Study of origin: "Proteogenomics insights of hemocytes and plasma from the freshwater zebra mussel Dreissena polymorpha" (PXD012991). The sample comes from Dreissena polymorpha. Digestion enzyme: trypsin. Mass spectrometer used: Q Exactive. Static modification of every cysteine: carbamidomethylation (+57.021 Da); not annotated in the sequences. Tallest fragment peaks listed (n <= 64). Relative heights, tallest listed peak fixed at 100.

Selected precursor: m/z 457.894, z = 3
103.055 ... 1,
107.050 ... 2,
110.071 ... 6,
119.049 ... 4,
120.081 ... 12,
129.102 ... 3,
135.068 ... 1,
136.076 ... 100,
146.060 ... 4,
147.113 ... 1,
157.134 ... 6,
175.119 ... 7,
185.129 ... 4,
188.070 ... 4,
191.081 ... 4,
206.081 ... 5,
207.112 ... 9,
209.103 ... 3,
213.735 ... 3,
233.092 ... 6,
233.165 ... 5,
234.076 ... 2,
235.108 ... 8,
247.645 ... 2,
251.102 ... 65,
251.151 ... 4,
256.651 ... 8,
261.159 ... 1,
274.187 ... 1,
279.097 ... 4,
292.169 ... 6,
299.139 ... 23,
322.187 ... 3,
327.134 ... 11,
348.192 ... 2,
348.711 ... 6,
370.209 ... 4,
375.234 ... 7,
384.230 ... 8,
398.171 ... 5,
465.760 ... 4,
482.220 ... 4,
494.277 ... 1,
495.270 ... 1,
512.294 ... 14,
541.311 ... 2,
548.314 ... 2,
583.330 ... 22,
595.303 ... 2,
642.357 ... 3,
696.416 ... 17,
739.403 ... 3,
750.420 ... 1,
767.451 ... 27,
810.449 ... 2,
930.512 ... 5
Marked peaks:
* 175.119 = y1
* 274.187 = y2
* 375.234 = y3
* 512.294 = y4
* 256.651 = y4²⁺
* 583.330 = y5
* 292.169 = y5²⁺
* 696.416 = y6
* 348.711 = y6²⁺
* 767.451 = y7
* 384.230 = y7²⁺
* 930.512 = y8
* 465.760 = y8²⁺
* 279.097 = b2
* 495.270 = y4-NH3
* 247.645 = y4-H2O²⁺
* 750.420 = y7-NH3
* 251.102 = a2
* 157.134 = internal AL-CO
* 185.129 = internal AL
* 207.112 = internal YA-CO
* 209.103 = internal AH
* 235.108 = internal YA
* 299.139 = internal YY-CO
* 322.187 = internal LAH
* 327.134 = internal YY
* 348.192 = internal YAL
* 398.171 = internal YYA
* 110.071 = imm(H)
* 136.076 = imm(Y)
Peptide candidates:
1. DYYYALAHTVR 0.99
Molecular formula: C64H90N16O18
Calculated monoisotopic mass: 1370.6619 Da
Intensity explained: 82%